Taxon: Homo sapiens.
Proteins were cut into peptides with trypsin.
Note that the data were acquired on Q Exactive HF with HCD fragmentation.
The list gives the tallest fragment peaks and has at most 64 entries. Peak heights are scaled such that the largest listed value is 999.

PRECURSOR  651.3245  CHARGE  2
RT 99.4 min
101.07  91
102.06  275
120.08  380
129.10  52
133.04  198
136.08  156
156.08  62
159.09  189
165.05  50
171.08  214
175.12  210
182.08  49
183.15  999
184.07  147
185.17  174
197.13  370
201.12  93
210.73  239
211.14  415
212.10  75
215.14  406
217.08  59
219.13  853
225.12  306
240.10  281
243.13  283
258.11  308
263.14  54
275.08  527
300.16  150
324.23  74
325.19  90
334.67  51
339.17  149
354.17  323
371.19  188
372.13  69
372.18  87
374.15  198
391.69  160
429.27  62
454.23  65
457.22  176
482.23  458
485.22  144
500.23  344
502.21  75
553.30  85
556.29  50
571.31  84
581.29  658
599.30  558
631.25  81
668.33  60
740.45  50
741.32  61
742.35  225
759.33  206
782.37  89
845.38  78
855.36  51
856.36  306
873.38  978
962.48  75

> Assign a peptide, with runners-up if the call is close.
ELEQVC[+57.0215]NPIIS - confident

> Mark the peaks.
[(101.07, "immonium Q"), (102.06, "a_1"), (133.04, "immonium C(cam)"), (183.15, "internal PI-CO"), (201.12, "y_2-H2O"), (211.14, "internal PI"), (212.10, "internal NP"), (215.14, "a_2"), (219.13, "y_2"), (225.12, "b_2-H2O"), (240.10, "internal EQ-H2O"), (243.13, "b_2"), (258.11, "internal EQ"), (275.08, "internal C[+57.0215]N"), (324.23, "internal PII"), (325.19, "internal NPI"), (354.17, "b_3-H2O"), (371.19, "internal LEQ"), (372.13, "internal C[+57.0215]NP"), (372.18, "b_3"), (374.15, "internal VC[+57.0215]N"), (429.27, "y_4"), (482.23, "b_4-H2O"), (485.22, "internal C[+57.0215]NPI"), (500.23, "b_4"), (502.21, "internal QVC[+57.0215]N"), (571.31, "a_5"), (581.29, "b_5-H2O"), (599.30, "b_5"), (741.32, "b_6-H2O"), (759.33, "b_6"), (845.38, "a_7"), (855.36, "b_7-H2O"), (856.36, "b_7-NH3"), (873.38, "b_7")]